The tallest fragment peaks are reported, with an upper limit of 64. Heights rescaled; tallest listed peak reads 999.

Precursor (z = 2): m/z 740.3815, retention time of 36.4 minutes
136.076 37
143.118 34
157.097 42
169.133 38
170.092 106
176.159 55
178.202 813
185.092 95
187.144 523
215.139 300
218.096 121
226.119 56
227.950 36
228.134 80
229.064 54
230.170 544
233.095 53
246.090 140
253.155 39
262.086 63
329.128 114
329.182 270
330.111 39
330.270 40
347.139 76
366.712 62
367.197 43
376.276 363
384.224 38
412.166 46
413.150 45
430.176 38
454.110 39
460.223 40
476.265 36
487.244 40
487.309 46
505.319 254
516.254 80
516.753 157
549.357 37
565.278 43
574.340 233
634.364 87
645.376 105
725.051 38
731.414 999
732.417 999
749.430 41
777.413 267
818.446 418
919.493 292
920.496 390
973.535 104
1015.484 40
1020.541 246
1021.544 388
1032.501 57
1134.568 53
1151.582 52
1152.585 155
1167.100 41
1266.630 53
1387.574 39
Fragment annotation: 731.414 = y(4), 230.170 = tag ion, 187.144 = a(2), 818.446 = y(5), 376.276 = y(1), 215.139 = b(2), 919.493 = y(6), 329.182 = b(3), 505.319 = y(2), 1020.541 = y(7), 329.128 = internal NMT-H2O, 634.364 = y(3), 347.139 = internal NMT, 1151.582 = y(8), 487.309 = y(2)-H2O, 460.223 = b(4)
Best hit: TLNMTTSPEEK[+229.1629] (confidence 0.99)
Molecular formula: C59[13C]4H107N14[15N]O23S
Calculated monoisotopic mass: 1478.7489 Da
Precursor mass error: -0.3 ppm
Intensity explained: 45%
Bond coverage: 9 of 10
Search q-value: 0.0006
Protein match: GMP synthase [glutamine-hydrolyzing] (Gmps, Q3THK7)
Location: 326-336
Measured neutral mass: 1478.748 Da

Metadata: Origin (species): Mus musculus. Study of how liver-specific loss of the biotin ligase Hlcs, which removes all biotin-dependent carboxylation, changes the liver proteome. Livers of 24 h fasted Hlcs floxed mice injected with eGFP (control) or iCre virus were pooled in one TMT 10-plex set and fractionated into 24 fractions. Experimental condition: run type: fraction series; material: liver; genotype: Hlcs floxed; time: 24 h fasted; tmt mix: eGFP-injected control and iCre-injected Hlcs liver knockout; fraction: 8. Proteins were digested with trypsin. Peptides were fragmented with HCD and the spectra were recorded on Orbitrap Fusion Lumos.